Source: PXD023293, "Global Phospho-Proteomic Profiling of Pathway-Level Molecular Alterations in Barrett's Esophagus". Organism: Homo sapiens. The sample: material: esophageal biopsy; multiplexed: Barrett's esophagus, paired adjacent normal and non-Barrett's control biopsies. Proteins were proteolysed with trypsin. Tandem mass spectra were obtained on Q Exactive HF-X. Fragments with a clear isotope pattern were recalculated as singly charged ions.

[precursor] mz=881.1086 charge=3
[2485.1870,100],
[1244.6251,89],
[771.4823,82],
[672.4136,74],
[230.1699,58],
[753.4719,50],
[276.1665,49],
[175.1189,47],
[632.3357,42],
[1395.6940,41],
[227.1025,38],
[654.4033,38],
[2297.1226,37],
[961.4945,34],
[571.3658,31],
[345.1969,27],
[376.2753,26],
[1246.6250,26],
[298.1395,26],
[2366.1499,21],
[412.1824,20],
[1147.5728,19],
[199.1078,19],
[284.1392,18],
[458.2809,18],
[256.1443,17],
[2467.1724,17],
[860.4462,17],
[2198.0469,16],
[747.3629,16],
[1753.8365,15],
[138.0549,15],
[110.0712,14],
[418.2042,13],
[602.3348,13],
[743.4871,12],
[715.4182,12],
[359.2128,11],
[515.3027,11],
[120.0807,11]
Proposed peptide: [TMT6plex]-DVASLSSQLQDTQELLQEETR + a sodium ion in place of a proton (+21.982 Da) (site open)
Estimated confidence: tentative, 40%
Neutral mass: 2640.304 Da
Peaks accounted for:
230.1699: intact tag
276.1665: y2
175.1189: y1
1395.6940: b11
2297.1226: y20
345.1969: b1
1246.6250: y10
2366.1499: b19
2198.0469: y19
1753.8365: b14
602.3348: b4
715.4182: b5
515.3027: b3